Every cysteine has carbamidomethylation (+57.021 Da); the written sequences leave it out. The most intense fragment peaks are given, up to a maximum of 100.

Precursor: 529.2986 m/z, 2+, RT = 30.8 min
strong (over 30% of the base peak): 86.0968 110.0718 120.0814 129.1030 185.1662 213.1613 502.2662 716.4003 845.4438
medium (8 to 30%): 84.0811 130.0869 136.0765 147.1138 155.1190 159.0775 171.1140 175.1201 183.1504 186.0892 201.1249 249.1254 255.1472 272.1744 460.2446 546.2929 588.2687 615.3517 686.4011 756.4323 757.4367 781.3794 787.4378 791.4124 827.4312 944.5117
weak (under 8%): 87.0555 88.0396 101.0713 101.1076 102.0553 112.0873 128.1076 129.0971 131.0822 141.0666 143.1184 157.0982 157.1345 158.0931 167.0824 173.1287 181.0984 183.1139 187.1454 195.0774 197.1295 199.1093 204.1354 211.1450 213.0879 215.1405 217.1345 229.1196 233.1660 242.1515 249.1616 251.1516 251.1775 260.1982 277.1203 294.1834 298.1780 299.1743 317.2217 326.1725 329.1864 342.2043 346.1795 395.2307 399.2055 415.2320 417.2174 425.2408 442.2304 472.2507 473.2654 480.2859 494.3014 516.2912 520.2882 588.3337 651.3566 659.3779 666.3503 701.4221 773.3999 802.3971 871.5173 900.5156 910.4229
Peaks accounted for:
imm. L/I: 86.10
y7: 845.44
a2: 185.17
y6: 716.40
y4: 502.27
b2: 213.16
y5: 615.35
y8: 944.51
y2: 272.17
int. IS: 201.12
y1: 175.12
y7-18: 827.43
y2-17: 255.15
int. IS-18: 183.11
int. TI: 215.14
int. TI-28: 187.15
int. VE: 229.12
int. TI-18: 197.13
y3: 415.23
b3: 342.20
int. IS-28: 173.13
y1-17: 158.09
imm. R-17: 112.09
y5-18^2+: 299.17
imm. E: 102.06
b4-18: 425.24
Likeliest peptide: IVETISE(me)PR, 0.90
Mods: methylation on E7 | Chemical formula: C46H80N12O16 | Theoretical neutral mass: 1056.5815 Da | Precursor mass error: +1.1 ppm | Share of listed intensity explained: 45% | Cleavages seen: 8 of 8 | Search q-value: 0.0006 | Protein match: Polyribonucleotide nucleotidyltransferase (pnp, A0A2G9IGZ6) | Protein's organism: Prevotella intermedia | Neutral mass: 1056.583 Da | Residues the ladder does not order: none

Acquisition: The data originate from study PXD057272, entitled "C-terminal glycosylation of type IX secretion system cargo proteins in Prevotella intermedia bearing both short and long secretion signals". Taxonomy: Prevotella intermedia ATCC 25611 = DSM 20706. Conditions of this sample: strain: ATCC 25611; medium: brain-heart infusion and tryptic soy broth with hemin, vitamin K and cysteine; time: 24 h growth. Proteolysis was carried out with trypsin. MS/MS acquired on Orbitrap Fusion Lumos.